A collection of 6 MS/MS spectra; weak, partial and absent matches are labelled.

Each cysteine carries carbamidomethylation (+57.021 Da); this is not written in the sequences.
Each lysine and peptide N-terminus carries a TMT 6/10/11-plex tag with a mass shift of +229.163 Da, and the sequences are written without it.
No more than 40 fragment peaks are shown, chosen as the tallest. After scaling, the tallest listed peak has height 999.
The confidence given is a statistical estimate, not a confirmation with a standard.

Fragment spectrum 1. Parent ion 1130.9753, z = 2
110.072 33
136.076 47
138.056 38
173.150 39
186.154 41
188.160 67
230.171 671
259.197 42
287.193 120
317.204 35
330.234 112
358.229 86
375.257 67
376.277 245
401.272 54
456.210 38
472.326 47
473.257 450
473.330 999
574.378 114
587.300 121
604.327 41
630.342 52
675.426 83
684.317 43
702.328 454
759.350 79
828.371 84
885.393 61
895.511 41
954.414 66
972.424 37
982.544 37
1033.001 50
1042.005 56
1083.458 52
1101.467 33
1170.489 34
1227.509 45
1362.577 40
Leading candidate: GADNDGS[+79.9663]GSES[+79.9663]GYTTPK - low, 60%; else GADNDGSGS[+79.9663]ES[+79.9663]GYTTPK - very low, 20%; else GADNDGS[+79.9663]GS[+79.9663]ESGYTTPK - very low, 20%
Protein's organism: Mus musculus
Fragment matches under the best match:
110.072 33 none
136.076 47 Y immonium
138.056 38 none
173.150 39 none
186.154 41 none
188.160 67 none
230.171 671 whole tag
259.197 42 a1
287.193 120 b1
317.204 35 none
330.234 112 a2
358.229 86 b2
375.257 67 none
376.277 245 y1
401.272 54 none
456.210 38 none
472.326 47 none
473.257 450 b3
473.330 999 y2
574.378 114 y3
587.300 121 b4
604.327 41 none
630.342 52 none
675.426 83 y4
684.317 43 b5-H2O
702.328 454 b5
759.350 79 b6
828.371 84 b7-H3PO4
885.393 61 b8-H3PO4
895.511 41 y6
954.414 66 none
972.424 37 b9-H3PO4
982.544 37 none
1033.001 50 none
1042.005 56 none
1083.458 52 none
1101.467 33 b10-H3PO4
1170.489 34 none
1227.509 45 none
1362.577 40 none

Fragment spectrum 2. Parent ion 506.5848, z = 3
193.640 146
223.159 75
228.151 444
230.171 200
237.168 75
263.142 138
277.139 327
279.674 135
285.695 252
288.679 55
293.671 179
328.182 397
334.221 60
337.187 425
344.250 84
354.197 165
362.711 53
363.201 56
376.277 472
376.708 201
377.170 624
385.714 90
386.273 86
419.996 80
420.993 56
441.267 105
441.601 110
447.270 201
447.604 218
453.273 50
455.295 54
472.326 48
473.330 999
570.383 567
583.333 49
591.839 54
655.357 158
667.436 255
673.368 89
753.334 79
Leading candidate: unknown

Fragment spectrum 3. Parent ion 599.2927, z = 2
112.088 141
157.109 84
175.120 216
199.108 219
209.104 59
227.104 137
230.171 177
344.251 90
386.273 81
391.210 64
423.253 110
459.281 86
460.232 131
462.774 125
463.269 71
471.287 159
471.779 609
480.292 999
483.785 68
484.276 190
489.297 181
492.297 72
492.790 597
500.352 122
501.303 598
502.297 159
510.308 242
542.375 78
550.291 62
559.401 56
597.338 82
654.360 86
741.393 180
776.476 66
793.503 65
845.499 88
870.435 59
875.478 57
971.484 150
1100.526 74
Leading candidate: not identified

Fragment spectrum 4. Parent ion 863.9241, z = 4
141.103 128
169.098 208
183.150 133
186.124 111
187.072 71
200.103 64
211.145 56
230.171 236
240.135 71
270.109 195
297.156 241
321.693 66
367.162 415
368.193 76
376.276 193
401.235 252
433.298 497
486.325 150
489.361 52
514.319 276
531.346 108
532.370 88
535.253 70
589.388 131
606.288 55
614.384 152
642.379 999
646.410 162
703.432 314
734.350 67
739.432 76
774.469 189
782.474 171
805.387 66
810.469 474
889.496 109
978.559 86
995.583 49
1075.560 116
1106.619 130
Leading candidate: GNLQPAPAQPPGDPAAQAS[+79.9663]VSNGEDAGGGVGK - low, 50%; else GNLQPAPAQPPGDPAAQASVS[+79.9663]NGEDAGGGVGK - low, 40%
Protein's organism: Mus musculus
Fragment matches under the best match:
141.103 128 internal PA-CO
169.098 208 internal PA
183.150 133 none
186.124 111 none
187.072 71 internal GE
200.103 64 internal AQ
211.145 56 none
230.171 236 whole tag
240.135 71 internal APA
270.109 195 internal PGD
297.156 241 internal QPA
321.693 66 none
367.162 415 internal PPGD
368.193 76 internal APAQ
376.276 193 y1
401.235 252 b2
433.298 497 y2
486.325 150 a3
489.361 52 none
514.319 276 b3
531.346 108 none
532.370 88 y3
535.253 70 internal PPGDPA
589.388 131 y4
606.288 55 none
614.384 152 a4
642.379 999 b4
646.410 162 y5
703.432 314 y6
734.350 67 none
739.432 76 b5
774.469 189 y7
782.474 171 a6
805.387 66 none
810.469 474 b6
889.496 109 y8
978.559 86 b8
995.583 49 none
1075.560 116 y10
1106.619 130 b9

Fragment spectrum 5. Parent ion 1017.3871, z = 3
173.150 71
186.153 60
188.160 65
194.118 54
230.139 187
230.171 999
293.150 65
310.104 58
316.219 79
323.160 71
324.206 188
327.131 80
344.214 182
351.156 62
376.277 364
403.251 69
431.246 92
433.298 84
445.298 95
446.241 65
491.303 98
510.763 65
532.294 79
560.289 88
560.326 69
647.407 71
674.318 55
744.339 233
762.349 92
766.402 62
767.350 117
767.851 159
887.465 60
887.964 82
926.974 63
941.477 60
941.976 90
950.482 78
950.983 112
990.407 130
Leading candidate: NSES[+79.9663]DMDSEDGEES[+79.9663]EEEDRDK - medium, 75%; else NSESDMDS[+79.9663]EDGEES[+79.9663]EEEDRDK - very low, 20%
Protein's organism: Mus musculus
Fragment matches under the best match:
173.150 71 none
186.153 60 none
188.160 65 none
194.118 54 none
230.139 187 none
230.171 999 whole tag
293.150 65 none
310.104 58 none
316.219 79 a1
323.160 71 none
324.206 188 y3²⁺
327.131 80 none
344.214 182 b1
351.156 62 none
376.277 364 y1
403.251 69 a2
431.246 92 b2
433.298 84 none
445.298 95 none
446.241 65 y5²⁺
491.303 98 y2
510.763 65 y6²⁺
532.294 79 a3
560.289 88 b3
560.326 69 none
647.407 71 y3
674.318 55 y9-H3PO4²⁺
744.339 233 b5-H3PO4
762.349 92 none
766.402 62 none
767.350 117 y11-H3PO4²⁺
767.851 159 y11-H3PO4²⁺ iso1
887.465 60 none
887.964 82 none
926.974 63 none
941.477 60 none
941.976 90 none
950.482 78 none
950.983 112 none
990.407 130 b7-H3PO4

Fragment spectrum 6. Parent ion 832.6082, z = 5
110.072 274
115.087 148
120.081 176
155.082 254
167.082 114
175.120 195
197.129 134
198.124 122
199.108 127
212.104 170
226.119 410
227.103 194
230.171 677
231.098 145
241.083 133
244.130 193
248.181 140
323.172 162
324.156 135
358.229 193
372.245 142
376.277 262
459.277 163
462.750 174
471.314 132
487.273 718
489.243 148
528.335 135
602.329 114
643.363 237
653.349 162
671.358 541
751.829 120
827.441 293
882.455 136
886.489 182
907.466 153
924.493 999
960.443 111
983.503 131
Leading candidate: unassigned

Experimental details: Biological source: Mus musculus. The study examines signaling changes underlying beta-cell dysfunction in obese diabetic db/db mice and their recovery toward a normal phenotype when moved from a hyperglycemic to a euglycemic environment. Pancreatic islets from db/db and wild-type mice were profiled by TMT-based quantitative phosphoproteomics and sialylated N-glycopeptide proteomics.